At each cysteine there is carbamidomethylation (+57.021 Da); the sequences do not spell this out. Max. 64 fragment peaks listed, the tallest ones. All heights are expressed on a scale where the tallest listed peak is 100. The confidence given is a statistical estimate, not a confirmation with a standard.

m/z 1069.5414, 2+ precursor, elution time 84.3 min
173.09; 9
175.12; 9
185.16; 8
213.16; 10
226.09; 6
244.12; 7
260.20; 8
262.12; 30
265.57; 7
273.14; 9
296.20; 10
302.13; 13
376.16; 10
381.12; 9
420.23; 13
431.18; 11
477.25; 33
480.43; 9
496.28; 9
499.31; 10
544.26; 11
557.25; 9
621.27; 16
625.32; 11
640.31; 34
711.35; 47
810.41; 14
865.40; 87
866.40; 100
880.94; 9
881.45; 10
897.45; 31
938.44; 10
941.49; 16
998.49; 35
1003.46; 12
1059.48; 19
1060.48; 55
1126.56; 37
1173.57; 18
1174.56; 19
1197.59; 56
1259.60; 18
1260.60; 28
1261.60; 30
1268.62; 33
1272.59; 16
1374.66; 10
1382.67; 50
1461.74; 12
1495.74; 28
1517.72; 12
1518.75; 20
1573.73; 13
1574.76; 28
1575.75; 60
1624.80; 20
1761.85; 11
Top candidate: VLTAEELNAAQTSVAYGCIK
Assignment confidence: 99%
Modified residues: only the fixed ones | Elemental formula: C92H152N24O32S | Calculated mass: 2137.0725 Da | Explained intensity: 42% | Species: Homo sapiens | Observed mass: 2137.068 Da
Fragment ions:
a2	185.16
b2	213.16
y2	260.20
b3-H2O	296.20
internal TAE	302.13
internal YGC	381.12
y3	420.23
internal TAEE	431.18
y4	477.25
b5-H2O	496.28
b6-H2O	625.32
y5	640.31
y6	711.35
y7	810.41
y8	897.45
b9	941.49
y9	998.49
y10	1126.56
y11	1197.59
y12	1268.62
y13	1382.67
y14	1495.74
y15	1624.80
Likely co-fragmented peptide: FNNWGGSLSLGHPFGATGCR (2+, m/z 1068.00): y1 175.12, b2 262.12, b3 376.16, y6 621.27, y8 865.40, y12 1259.60

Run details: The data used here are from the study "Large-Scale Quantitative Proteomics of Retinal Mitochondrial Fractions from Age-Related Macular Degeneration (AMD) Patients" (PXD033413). The origin of the sample is Homo sapiens. Experimental condition: material: retinal pigment epithelium, organelle-enriched fraction; clinical group: no AMD (Minnesota Grading System stage 1). Digestion enzyme: trypsin. The measurements were made on Orbitrap Fusion Lumos.